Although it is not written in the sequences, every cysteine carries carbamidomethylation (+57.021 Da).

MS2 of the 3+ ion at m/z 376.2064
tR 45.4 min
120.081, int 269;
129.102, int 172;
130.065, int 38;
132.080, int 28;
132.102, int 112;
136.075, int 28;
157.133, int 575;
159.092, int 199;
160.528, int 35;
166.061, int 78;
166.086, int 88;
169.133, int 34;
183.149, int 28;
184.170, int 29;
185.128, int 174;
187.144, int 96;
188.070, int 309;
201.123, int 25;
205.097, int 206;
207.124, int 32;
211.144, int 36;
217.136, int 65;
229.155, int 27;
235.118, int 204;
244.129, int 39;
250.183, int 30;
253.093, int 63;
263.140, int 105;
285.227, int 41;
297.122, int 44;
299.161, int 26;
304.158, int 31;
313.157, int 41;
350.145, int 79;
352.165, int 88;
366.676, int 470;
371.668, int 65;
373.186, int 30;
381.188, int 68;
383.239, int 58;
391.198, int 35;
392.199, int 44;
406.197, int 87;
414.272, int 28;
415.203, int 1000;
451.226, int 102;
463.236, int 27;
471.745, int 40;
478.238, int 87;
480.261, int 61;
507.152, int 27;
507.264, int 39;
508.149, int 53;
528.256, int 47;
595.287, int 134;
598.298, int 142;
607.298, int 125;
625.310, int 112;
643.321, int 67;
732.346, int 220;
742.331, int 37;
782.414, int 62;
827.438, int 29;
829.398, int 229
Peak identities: 205.097 y1 +W, 352.165 y2 +F, 480.261 y3 +K, 595.287 y4 +D, 732.346 y5 +H, 366.676 y5(2+), 829.398 y6 +P, 415.203 y6(2+), 471.745 y7(2+) +L, 507.264 y8(2+) +A, 185.128 b2 +LA, 463.236 y3-NH3, 406.197 y6-H2O(2+), 157.133 a2, 183.149 internal LP-CO, 207.124 internal PH-CO, 211.144 internal LP, 235.118 internal PH, 244.129 internal DK, 253.093 internal HD, 350.145 internal PHD, 381.188 internal HDK, 391.198 internal DKF, 478.238 internal PHDK, 528.256 internal HDKF, 625.310 internal PHDKF, 120.081 immonium F, 159.092 immonium W
Best candidate: LALPHDKFW
Estimated confidence: 99%
Formula: C56H79N13O12
Calculated mass: 1125.5971 Da
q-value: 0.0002
Taxon: Homo sapiens
Order taken from the database: none

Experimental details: The material is from Homo sapiens. The sample: strain: HEK 293T; extract: chymotrypsin digest. Protease used: chymotrypsin. MS instrument: Q Exactive | fragmentation: HCD.